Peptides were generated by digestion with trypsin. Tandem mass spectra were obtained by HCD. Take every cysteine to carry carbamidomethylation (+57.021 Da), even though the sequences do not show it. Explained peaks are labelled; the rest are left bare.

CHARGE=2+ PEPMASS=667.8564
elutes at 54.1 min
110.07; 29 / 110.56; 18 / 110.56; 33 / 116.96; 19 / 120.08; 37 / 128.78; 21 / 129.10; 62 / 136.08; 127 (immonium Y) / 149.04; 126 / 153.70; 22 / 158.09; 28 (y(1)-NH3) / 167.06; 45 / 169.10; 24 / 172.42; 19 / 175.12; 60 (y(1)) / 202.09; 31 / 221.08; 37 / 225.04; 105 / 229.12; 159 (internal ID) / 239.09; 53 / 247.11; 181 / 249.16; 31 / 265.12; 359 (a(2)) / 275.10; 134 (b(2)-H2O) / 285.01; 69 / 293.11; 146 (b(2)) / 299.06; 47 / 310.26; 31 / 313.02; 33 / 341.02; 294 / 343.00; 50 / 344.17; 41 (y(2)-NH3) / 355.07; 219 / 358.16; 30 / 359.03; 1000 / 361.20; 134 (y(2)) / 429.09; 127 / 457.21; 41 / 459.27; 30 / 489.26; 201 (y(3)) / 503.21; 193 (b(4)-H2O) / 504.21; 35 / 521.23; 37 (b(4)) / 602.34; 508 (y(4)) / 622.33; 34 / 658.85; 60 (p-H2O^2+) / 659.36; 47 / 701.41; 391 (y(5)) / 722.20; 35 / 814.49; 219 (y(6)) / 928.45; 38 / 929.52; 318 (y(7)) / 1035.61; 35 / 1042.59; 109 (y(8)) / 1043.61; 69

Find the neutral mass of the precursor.
It is 1333.698 Da, since (m/z − 1.00728) × 2 gives that value.

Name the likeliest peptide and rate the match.
EYIDLVIQWR, probability 0.99